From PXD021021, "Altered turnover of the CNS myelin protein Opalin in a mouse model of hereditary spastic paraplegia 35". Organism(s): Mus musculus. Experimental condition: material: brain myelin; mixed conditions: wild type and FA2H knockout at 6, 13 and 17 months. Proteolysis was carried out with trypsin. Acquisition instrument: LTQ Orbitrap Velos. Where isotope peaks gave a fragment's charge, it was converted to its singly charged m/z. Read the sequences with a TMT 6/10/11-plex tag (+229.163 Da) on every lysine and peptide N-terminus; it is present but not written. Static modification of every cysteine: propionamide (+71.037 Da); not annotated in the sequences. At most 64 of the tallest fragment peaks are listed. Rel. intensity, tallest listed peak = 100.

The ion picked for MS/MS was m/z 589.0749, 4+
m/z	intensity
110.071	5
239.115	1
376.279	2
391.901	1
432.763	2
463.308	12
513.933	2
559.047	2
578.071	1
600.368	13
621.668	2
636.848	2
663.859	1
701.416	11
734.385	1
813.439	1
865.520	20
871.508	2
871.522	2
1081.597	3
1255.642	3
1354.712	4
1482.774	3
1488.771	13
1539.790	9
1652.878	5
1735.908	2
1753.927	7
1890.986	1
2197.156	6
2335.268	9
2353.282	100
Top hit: KYN[+0.9840]TDCVQGLTHSK
P(correct): 98%
Also possible: none found
Modifications: deamidation on N3 | Error: -0.5 ppm | Intensity explained: 88% | Bond coverage: 10 of 13 | Protein: Sodium/potassium-transporting ATPase subunit alpha-3 (Atp1a3, Q6PIC6) | Taxon: Mus musculus | Order not fixed by the main ion series: K1-N3, T4-D5
Peaks accounted for: 2353.282 is p | 865.520 is b3 | 1488.771 is y11 | 600.368 is y3 | 463.308 is y2 | 701.416 is y4 | 1539.790 is b9 | 1753.927 is b11 | 110.071 is Imm-H | 1652.878 is b10 | 1354.712 is b7 | 1482.774 is b8 | 1081.597 is b5 | 1255.642 is b6 | 376.279 is y1 | 1735.908 is b11-18 | 636.848 is y9^2+ | 871.522 is y6 | 1890.986 is b12 | 239.115 is internal-TH